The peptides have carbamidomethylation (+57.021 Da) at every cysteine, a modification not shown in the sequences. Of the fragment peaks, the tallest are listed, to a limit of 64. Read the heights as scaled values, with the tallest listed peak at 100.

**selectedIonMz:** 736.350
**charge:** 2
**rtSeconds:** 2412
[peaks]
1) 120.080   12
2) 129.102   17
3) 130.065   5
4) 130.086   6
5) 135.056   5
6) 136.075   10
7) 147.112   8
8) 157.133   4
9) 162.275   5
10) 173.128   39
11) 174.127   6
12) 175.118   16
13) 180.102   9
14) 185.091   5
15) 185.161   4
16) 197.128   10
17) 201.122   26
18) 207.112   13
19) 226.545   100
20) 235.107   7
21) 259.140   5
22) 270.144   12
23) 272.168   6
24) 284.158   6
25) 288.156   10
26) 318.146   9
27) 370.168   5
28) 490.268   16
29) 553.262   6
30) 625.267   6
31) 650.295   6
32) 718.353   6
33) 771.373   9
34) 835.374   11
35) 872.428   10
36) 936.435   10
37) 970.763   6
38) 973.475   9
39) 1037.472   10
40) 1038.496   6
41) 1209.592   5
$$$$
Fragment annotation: 147.112: y1 +K, 490.268: y4 +PVM(ox), 650.295: y5 +C, 835.374: y7 +GQ, 936.435: y8 +T, 1037.472: y9 +T, 201.122: b2 +SL, 288.156: b3 +S, 129.102: y1-H2O, 130.086: y1-NH3, 771.373: y7-CH4SO, 872.428: y8-CH4SO, 973.475: y9-CH4SO, 270.144: b3-H2O, 173.128: a2, 120.080: imm(F)
Rank 1: SLSFTTGQCPVM(ox)K
Assignment confidence: near certain, 99%
PTMs: oxidation on M12
Formula: C62H102N16O21S2
Monoisotopic mass: 1470.6847 Da
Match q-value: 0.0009
Measured neutral mass: 1470.685 Da
Order not shown by the fragments: S1-L2, G7-Q8, P10-M12

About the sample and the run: Recorded for this sample: material: tomb wall material. Peptides were produced with trypsin as the protease. The fragmentation method was HCD, and the measurements were made on Orbitrap Exploris 480.